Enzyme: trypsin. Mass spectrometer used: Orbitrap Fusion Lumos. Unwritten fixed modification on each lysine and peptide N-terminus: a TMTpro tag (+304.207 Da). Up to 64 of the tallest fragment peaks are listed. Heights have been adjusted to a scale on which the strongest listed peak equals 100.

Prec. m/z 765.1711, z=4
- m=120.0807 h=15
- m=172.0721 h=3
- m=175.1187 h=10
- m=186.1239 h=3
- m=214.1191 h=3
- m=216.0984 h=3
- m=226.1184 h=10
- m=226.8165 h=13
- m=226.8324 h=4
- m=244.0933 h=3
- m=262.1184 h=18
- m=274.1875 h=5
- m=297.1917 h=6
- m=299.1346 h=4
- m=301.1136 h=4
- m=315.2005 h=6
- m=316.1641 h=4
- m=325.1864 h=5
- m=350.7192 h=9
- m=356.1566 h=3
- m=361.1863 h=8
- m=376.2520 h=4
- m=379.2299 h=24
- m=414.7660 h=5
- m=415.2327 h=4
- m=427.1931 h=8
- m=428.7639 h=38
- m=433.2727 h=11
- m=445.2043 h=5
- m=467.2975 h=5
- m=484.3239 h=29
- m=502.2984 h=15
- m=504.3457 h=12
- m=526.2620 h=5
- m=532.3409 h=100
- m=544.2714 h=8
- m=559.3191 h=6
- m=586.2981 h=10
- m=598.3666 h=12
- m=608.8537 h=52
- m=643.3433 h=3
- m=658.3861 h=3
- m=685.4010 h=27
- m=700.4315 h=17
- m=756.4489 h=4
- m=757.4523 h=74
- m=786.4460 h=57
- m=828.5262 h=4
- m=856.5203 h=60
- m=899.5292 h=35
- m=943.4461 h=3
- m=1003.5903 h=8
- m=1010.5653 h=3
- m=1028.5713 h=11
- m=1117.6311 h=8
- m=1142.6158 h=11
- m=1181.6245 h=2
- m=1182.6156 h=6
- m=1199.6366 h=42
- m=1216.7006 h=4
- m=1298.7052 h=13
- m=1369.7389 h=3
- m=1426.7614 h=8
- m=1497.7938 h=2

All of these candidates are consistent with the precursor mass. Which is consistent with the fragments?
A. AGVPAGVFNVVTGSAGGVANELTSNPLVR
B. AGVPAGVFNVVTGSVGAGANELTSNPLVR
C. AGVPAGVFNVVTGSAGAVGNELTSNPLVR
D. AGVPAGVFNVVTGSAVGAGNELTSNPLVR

AGVPAGVFNVVTGSAGAVGNELTSNPLVR, option C.

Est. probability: 99%
Ion assignments:
ion	m/z
y1+	175.1187
y2+	274.1875
y4+	484.3239
y5+	598.3666
y6+	685.4010
y7+	786.4460
y8+	899.5292
y9+	1028.5713
y10+	1142.6158
y11+	1199.6366
y12+	1298.7052
y13+	1369.7389
y14+	1426.7614
y15+	1497.7938
b1+	376.2520
b2+	433.2727
b3+	532.3409
b5+	700.4315
b6+	757.4523
b7+	856.5203
b8+	1003.5903
b9+	1117.6311
b10+	1216.7006
y4-NH3+	467.2975
y9-H2O+	1010.5653
y11-H2O+	1181.6245
y11-NH3+	1182.6156
a3+	504.3457
a7+	828.5262
GN internal	172.0721
NV-CO internal	186.1239
NV internal	214.1191
GSA internal	216.0984
PAG internal	226.1184
NE internal	244.0933
FN internal	262.1184
SNP internal	299.1346
GNE internal	301.1136
NPL internal	325.1864
VFN internal	361.1863
PAGVFN internal	586.2981
Imm-F	120.0807